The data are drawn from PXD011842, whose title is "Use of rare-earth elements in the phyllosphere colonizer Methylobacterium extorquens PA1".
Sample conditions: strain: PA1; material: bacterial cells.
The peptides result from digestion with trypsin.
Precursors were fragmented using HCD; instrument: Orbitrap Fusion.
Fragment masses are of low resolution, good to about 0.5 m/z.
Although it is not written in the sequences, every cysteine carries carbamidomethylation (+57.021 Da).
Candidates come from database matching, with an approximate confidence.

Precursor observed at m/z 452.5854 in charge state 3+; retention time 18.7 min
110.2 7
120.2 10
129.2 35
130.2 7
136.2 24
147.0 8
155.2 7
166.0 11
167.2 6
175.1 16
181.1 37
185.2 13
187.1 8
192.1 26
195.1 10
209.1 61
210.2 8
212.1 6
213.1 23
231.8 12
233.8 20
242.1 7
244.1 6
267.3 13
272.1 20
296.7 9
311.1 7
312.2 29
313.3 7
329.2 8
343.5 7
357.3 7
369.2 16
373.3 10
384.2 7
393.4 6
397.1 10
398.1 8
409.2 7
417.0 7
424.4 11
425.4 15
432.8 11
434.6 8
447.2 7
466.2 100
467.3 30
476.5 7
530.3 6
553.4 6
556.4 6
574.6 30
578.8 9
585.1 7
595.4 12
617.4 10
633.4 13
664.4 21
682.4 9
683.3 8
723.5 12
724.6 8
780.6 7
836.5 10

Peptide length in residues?
It has 12 residues.

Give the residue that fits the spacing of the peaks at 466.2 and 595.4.
Observed difference: 129.2. Matching residue: glutamate (E). Residue mass: 129.0.

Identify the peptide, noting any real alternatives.
AHPDVLKEPPPR
Est. probability: 0.99

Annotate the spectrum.
Imm-H 110.2 | y1 175.1 | a2 181.1 | y3++ 185.2 | b2 209.1 | y4++ 233.8 | y2 272.1 | y3 369.2 | y4 466.2 | y4 13C 467.3 | y10++ 574.6 | y5 595.4 | b6 633.4 | y6 723.5 | y7 836.5

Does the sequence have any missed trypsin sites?
1 found, after K7.

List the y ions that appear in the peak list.
y1, y2, y3, y4, y5, y6, y7 and y10.